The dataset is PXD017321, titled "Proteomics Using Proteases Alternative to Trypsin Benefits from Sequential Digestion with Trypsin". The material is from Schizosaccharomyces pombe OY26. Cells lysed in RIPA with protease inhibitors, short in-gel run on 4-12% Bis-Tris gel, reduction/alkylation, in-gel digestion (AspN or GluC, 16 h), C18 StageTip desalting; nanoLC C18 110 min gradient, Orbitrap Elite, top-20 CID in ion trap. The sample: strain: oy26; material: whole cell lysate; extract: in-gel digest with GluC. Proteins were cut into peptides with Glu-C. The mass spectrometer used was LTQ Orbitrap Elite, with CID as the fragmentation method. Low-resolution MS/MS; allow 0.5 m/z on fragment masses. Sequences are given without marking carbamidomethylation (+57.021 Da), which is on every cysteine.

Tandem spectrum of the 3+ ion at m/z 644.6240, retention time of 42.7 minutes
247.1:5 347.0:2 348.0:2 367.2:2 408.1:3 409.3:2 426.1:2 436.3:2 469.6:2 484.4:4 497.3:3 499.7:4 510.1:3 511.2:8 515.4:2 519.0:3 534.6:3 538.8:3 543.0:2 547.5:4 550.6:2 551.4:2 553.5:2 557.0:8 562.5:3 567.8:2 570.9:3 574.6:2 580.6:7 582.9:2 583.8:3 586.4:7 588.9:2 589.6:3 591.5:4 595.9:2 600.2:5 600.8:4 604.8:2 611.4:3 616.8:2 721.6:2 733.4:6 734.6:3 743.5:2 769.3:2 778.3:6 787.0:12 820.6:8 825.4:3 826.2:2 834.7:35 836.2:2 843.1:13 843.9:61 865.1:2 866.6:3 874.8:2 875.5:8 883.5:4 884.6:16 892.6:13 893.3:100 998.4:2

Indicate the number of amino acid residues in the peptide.
19 amino acid residues.

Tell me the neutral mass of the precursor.
By the relation M = (m/z − 1.00728) × 3, M is 1930.850 Da.

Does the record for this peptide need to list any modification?
Negative.

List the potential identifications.
SGSDHPSSQDNSSKASLVE
ID confidence: 0.99

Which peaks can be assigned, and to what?
247.1: y2
484.4: b5
787.0: b16++
820.6: y8
834.7: b17-H2O++
883.5: b9
893.3: b18++
998.4: b10

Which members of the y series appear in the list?
y2 and y8.

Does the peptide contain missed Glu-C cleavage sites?
Missed sites: 0.

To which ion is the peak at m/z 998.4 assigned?
m/z 998.4 = b10; the first 10 residues (SGSDHPSSQD), charge 1+.

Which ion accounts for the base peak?
That peak, m/z 893.3, is b18++: the first 18 residues (SGSDHPSSQDNSSKASLV), charge 2+.